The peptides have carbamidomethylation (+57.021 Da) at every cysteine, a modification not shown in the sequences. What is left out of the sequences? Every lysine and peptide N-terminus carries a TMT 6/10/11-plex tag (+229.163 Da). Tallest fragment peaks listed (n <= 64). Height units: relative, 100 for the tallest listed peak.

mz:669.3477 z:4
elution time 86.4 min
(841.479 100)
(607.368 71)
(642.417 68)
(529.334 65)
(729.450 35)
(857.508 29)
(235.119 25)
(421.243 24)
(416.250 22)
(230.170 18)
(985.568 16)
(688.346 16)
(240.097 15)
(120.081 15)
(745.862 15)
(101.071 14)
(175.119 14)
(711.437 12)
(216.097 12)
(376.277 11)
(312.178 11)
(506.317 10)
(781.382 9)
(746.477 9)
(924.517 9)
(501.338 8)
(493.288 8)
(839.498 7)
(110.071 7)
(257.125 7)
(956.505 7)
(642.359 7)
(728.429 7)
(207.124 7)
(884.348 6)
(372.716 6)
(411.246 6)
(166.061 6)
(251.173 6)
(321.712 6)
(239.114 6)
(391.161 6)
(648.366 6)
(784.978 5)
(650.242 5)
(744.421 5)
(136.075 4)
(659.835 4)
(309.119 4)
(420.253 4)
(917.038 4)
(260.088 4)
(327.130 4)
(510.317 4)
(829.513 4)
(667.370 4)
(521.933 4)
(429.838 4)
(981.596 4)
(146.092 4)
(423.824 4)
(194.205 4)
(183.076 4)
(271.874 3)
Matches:
1. WLLSQQQADGSFQDPHPVVHR | firm, 99%
Monoisotopic mass: 2673.3615 Da
Share of listed intensity explained: 81%
Bonds covered: 18 of 20
From protein: C4a anaphylatoxin (A0ABI7YU38)
Residues the ladder does not order: S11-Q13
Matched peaks: immonium Q = 101.071; immonium H = 110.071; immonium F = 120.081; y1 = 175.119; internal PH-CO = 207.124; internal SQ = 216.097; whole tag = 230.170; internal PH = 235.119; internal QQ = 257.125; internal DGS = 260.088; y2 = 312.178; y6^2 = 372.716; internal FQD = 391.161; y3 = 411.246; b1 = 416.250; y7^2 = 421.243; y4-NH3 = 493.288; a2 = 501.338; y4 = 510.317; b2 = 529.334; y5 = 607.368; b3 = 642.417; y11^2 = 659.835; internal PHPVVH = 667.370; y12^2 = 688.346; b4-H2O = 711.437; b4 = 729.450; y6 = 744.421; y13^2 = 745.862; y14^2 = 781.382; a5 = 829.513; b5-H2O = 839.498; y7 = 841.479; b5 = 857.508; y8 = 956.505; b6 = 985.568

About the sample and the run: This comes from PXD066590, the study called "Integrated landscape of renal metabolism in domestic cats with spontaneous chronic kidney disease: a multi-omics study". organism=Felis catus. Experimental condition: material: kidney medulla. Digestion of the proteins employed trypsin. The measurements were made on Orbitrap Fusion Lumos.